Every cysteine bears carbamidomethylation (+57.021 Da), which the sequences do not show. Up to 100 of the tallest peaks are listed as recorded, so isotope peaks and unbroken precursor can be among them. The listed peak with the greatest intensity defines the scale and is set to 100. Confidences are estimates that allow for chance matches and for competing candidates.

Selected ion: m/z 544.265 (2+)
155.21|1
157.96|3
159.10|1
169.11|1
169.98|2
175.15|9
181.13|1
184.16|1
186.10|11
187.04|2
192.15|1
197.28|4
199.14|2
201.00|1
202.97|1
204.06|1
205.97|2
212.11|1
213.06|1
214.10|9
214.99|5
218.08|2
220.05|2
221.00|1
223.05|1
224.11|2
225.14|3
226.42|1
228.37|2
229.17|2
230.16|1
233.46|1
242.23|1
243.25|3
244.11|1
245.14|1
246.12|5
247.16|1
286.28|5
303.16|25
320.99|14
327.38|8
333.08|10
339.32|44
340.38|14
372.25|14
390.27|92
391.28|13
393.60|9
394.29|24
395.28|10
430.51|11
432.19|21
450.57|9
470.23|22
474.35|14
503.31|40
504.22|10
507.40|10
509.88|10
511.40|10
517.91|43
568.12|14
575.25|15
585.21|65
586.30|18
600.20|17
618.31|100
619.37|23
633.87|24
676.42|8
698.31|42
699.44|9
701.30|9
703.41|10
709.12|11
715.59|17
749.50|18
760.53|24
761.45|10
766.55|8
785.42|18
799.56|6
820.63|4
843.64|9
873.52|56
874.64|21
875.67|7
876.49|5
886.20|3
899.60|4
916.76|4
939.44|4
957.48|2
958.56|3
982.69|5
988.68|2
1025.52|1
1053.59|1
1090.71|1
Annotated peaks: y1 175.15, y2 303.16, y3 390.27, y4 503.31, y5 618.31, y6 749.50, y7(2+) 432.19, b2 225.14, b3 339.32, b4 470.23, b5 585.21, b6 698.31, b7 785.42, y2-NH3 286.28, y3-H2O 372.25, y4-H2O(2+) 243.25, y8-H2O 958.56, a2 197.28, y3 13C 391.28, y4 13C 504.22, b5 13C 586.30, y5 13C 619.37, b6 13C 699.44
Rank 1: [-17.0265]-QLNMDLSQR
ID confidence: high
Formula: C44H74N14O16S; Calculated monoisotopic mass: 1086.5128 Da; Intensity explained: 51%; Cleavages seen: 7 of 8; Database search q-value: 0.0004; Precursor neutral mass: 1086.515 Da; Order not fixed by the main ion series: Q1-L2

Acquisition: The digesting enzyme was trypsin. The peptides were measured on LTQ Orbitrap Velos. Fragments were measured at unit resolution, so match them within 0.5 m/z.